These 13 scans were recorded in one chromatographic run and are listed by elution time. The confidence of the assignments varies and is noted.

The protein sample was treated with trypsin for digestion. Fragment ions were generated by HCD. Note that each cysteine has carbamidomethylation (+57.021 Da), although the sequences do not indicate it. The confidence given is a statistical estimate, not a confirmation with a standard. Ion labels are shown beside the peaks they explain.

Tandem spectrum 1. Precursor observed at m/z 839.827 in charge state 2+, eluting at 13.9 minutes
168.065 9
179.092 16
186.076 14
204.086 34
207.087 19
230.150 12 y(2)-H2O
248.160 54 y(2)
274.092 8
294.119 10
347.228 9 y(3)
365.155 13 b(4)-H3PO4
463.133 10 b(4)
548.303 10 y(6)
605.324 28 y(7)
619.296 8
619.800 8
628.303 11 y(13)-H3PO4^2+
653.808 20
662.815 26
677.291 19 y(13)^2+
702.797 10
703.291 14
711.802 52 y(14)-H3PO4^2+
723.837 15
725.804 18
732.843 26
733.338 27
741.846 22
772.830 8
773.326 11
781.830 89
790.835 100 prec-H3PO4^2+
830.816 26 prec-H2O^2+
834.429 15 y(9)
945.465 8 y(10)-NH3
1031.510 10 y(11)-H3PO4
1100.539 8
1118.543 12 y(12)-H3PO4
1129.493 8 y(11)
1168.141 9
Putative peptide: ASS[Phospho]HSS[Phospho]QTQGGGSVTK, probability 60%; ASS[Phospho]HS[Phospho]SQTQGGGSVTK, probability 15%; AS[Phospho]SHSS[Phospho]QTQGGGSVTK, probability 15%
Positional isomers that this scan does not fully resolve.

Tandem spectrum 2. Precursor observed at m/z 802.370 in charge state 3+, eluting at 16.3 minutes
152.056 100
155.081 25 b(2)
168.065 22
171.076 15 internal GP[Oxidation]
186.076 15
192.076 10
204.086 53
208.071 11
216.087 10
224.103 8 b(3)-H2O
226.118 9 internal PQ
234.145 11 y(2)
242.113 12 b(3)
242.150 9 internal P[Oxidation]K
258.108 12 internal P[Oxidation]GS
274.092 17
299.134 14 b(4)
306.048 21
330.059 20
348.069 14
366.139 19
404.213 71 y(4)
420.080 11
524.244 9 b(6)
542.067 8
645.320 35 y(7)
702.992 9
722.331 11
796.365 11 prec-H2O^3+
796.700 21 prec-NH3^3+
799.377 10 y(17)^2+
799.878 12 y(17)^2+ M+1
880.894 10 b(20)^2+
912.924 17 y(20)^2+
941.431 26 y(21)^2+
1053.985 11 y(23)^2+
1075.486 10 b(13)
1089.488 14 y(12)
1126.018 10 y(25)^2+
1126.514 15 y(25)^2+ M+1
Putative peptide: GPSGPQGP[Oxidation]GGPP[Oxidation]GP[Oxidation]KGNSGEP[Oxidation]GAP[Oxidation]GSK, probability 20%; GPSGPQGP[Oxidation]GGP[Oxidation]P[Oxidation]GPKGNSGEP[Oxidation]GAP[Oxidation]GSK, probability 15%; none of these, probability 65%
Positional isomers that this scan does not fully resolve.

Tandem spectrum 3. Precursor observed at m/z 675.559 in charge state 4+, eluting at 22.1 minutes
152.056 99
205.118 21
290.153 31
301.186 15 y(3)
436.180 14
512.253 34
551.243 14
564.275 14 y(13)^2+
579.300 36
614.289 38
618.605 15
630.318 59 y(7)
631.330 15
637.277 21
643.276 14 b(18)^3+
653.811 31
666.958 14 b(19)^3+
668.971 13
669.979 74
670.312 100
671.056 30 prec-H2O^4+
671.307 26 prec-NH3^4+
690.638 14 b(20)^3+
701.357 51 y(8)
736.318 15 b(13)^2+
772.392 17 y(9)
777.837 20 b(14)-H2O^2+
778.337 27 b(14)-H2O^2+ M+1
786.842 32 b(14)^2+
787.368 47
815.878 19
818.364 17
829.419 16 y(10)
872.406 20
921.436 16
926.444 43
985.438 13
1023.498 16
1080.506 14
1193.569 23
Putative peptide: S[Phospho]RSHTSEGAHLDITPNSGAAGNSAGPK, probability 55%; SRS[Phospho]HTSEGAHLDITPNSGAAGNSAGPK, probability 15%; SRSHTS[Phospho]EGAHLDITPNSGAAGNSAGPK, probability 10%; none of these, probability 20%
Positional isomers that this scan does not fully resolve.

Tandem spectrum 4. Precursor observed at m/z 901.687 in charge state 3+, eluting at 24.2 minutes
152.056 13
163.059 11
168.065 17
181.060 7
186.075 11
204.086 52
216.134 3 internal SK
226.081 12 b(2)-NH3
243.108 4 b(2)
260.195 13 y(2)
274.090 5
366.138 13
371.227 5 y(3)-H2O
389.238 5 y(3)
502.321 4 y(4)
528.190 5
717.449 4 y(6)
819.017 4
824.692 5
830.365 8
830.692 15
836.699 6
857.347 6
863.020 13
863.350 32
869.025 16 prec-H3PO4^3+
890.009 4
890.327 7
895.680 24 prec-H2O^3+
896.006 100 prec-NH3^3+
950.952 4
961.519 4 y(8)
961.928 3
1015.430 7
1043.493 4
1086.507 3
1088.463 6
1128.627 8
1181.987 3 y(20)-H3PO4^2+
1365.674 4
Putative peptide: QNGS[Phospho]NDSDRYS[Phospho]DNEEDSKIELK, probability 25%; QNGS[Phospho]NDS[Phospho]DRYSDNEEDSKIELK, probability 20%; QNGSNDS[Phospho]DRYS[Phospho]DNEEDSKIELK, probability 15%; QNGS[Phospho]NDSDRY[Phospho]SDNEEDSKIELK, probability 5%; none of these, probability 35%
Positional isomers that this scan does not fully resolve.

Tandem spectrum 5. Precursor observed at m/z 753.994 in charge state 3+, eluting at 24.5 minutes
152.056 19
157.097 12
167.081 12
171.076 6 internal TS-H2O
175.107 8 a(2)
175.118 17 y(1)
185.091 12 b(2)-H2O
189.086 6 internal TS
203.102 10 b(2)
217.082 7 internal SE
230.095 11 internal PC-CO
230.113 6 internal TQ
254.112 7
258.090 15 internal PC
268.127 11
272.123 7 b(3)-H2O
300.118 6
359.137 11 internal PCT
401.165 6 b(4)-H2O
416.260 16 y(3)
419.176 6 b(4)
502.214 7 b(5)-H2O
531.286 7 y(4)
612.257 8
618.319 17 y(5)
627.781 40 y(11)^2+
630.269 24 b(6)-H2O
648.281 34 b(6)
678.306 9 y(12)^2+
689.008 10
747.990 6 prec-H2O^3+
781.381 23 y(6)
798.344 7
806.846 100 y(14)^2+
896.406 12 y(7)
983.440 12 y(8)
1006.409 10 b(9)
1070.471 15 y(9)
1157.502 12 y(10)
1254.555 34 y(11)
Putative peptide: TTSETQPCTPSSSDYSDLQR, probability 99%

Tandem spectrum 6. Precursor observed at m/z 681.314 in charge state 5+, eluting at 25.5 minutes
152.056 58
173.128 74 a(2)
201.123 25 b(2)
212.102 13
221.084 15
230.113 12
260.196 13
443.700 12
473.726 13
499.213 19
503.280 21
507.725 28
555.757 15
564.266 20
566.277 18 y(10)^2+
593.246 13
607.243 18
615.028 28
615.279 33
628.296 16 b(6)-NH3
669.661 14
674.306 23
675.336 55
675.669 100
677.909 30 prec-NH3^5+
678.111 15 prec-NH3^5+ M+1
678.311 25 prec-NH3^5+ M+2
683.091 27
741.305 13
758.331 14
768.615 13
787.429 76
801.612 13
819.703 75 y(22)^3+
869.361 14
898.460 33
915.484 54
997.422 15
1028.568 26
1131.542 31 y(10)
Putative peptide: SLTQSQAETPSGDMHQHEGHIPNAVDSCLQK, probability 60%; none of these, probability 40%

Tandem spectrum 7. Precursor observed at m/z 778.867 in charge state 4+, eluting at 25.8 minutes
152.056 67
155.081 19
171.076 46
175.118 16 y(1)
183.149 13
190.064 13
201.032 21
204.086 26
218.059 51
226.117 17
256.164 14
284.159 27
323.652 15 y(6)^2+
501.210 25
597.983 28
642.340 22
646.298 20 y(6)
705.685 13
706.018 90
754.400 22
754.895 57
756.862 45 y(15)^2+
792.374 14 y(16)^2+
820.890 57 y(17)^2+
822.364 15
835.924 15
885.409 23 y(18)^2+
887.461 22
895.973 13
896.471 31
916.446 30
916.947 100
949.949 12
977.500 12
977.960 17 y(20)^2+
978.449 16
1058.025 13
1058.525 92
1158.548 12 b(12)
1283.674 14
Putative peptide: GDEGPIGHQGPIGQEGAP[Oxidation]GRP[Oxidation]GSP[Oxidation]GLP[Oxidation]GMP[Oxidation]GR, probability 25%; GDEGPIGHQGPIGQEGAP[Oxidation]GRP[Oxidation]GSP[Oxidation]GLP[Oxidation]GM[Oxidation]PGR, probability 5%; GDEGPIGHQGPIGQEGAP[Oxidation]GRP[Oxidation]GSP[Oxidation]GLPGM[Oxidation]P[Oxidation]GR, probability 5%; none of these, probability 65%
Positional isomers that this scan does not fully resolve.

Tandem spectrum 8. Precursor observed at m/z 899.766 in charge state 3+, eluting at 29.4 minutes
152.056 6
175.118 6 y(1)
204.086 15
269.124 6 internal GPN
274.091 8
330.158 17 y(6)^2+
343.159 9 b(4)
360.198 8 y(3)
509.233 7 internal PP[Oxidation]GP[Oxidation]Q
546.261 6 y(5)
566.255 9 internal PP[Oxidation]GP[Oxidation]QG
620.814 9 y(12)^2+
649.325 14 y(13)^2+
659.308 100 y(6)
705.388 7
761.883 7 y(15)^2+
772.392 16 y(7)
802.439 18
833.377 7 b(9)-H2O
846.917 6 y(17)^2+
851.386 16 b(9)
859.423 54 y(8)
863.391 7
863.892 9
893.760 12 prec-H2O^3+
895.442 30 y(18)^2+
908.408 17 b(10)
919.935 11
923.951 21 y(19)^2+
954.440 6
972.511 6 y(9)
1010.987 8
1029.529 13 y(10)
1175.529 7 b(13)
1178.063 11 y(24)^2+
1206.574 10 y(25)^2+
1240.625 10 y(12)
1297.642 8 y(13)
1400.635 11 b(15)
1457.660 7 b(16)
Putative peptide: GDIGPP[Oxidation]GP[Oxidation]QGPP[Oxidation]GPQGPNGLSIP[Oxidation]GEQGR, probability 35%; GDIGP[Oxidation]P[Oxidation]GPQGPP[Oxidation]GPQGPNGLSIP[Oxidation]GEQGR, probability 35%; none of these, probability 30%
Positional isomers that this scan does not fully resolve.

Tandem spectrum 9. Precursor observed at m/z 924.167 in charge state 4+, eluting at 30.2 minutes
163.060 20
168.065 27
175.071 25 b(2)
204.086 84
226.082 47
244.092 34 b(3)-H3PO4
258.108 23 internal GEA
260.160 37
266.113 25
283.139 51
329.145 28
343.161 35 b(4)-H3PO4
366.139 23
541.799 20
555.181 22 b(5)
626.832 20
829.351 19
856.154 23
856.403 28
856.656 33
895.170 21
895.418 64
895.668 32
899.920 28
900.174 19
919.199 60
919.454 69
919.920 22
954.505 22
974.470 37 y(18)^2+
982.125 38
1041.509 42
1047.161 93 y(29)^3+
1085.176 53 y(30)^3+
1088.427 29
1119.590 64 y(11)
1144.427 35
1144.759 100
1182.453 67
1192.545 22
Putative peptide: SSS[Phospho]VNPVLEETHEGEAPGCEEQKPTSEILSTSGK, probability 50%; S[Phospho]SSVNPVLEETHEGEAPGCEEQKPTSEILSTSGK, probability 5%; none of these, probability 45%
Positional isomers that this scan does not fully resolve.

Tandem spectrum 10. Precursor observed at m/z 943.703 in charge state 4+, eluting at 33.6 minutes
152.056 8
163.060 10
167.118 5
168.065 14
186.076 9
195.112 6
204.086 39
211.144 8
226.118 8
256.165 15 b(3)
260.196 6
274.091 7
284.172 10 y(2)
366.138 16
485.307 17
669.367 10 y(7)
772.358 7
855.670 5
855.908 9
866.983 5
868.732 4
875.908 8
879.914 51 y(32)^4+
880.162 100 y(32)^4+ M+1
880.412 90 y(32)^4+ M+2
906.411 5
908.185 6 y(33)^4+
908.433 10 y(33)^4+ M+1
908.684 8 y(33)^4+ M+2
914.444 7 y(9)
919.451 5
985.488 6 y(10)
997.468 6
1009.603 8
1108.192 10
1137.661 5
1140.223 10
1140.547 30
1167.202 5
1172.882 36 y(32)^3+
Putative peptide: AAIPPPVYEEQDRPRS[Phospho]PTGPSNSFLANMGGTVAHK, probability 25%; AAIPPPVY[Phospho]EEQDRPRSPTGPSNSFLANMGGTVAHK, probability 15%; AAIPPPVYEEQDRPRSPTGPS[Phospho]NSFLANMGGTVAHK, probability 5%; AAIPPPVYEEQDRPRSPTGPSNS[Phospho]FLANMGGTVAHK, probability 5%; none of these, probability 50%
Positional isomers that this scan does not fully resolve.

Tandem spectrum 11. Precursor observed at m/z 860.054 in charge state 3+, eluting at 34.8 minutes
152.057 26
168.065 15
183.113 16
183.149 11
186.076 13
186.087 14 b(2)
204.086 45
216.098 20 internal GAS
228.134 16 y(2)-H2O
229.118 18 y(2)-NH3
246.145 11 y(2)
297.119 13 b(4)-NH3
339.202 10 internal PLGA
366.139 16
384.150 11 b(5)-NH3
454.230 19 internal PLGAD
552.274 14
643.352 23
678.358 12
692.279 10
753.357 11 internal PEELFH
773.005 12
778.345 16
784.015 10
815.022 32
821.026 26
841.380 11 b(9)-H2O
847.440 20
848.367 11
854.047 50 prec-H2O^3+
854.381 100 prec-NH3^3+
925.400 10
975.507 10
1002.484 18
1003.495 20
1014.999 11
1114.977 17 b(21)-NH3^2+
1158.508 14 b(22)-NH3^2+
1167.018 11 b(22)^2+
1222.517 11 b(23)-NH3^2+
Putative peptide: QGGASQSDKT[Phospho]PEELFHPLGADSQV, probability 20%; QGGASQS[Phospho]DKTPEELFHPLGADSQV, probability 20%; none of these, probability 60%
Positional isomers that this scan does not fully resolve.

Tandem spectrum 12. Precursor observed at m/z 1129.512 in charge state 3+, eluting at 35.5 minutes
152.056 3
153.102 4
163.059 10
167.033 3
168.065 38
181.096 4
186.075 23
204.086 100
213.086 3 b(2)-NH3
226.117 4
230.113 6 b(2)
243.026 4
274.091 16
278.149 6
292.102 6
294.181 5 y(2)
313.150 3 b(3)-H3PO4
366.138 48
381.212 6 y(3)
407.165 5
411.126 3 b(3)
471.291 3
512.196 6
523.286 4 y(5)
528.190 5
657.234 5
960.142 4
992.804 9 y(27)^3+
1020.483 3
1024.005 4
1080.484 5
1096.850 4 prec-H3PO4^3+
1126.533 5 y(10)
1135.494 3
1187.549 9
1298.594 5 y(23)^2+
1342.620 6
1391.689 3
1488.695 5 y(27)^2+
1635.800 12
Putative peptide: TQT[Phospho]PPVSPAPQPTEERLPSS[Phospho]PVYEDAASFK, probability 45%; TQT[Phospho]PPVSPAPQPTEERLPS[Phospho]SPVYEDAASFK, probability 10%; none of these, probability 45%
Positional isomers that this scan does not fully resolve.

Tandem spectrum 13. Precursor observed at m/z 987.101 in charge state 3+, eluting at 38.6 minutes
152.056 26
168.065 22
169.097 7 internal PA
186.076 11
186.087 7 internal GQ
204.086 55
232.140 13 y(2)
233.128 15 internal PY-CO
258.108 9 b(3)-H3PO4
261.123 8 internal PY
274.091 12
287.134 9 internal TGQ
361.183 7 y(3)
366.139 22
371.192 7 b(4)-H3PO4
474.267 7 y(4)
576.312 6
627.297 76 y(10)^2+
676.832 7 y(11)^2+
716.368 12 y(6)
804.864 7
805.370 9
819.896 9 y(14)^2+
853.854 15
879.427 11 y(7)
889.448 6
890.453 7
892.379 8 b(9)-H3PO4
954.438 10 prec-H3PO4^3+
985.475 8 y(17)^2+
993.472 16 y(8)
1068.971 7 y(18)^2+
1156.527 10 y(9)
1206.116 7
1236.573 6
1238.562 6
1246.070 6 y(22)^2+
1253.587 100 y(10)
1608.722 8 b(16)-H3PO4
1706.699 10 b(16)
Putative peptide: TS[Phospho]SISGPLS[Phospho]PAYTGQVPYNYNQLEGR, probability 35%; TSS[Phospho]ISGPLS[Phospho]PAYTGQVPYNYNQLEGR, probability 25%; TSSIS[Phospho]GPLS[Phospho]PAYTGQVPYNYNQLEGR, probability 20%; T[Phospho]SSISGPLS[Phospho]PAYTGQVPYNYNQLEGR, probability 15%
Positional isomers that this scan does not fully resolve.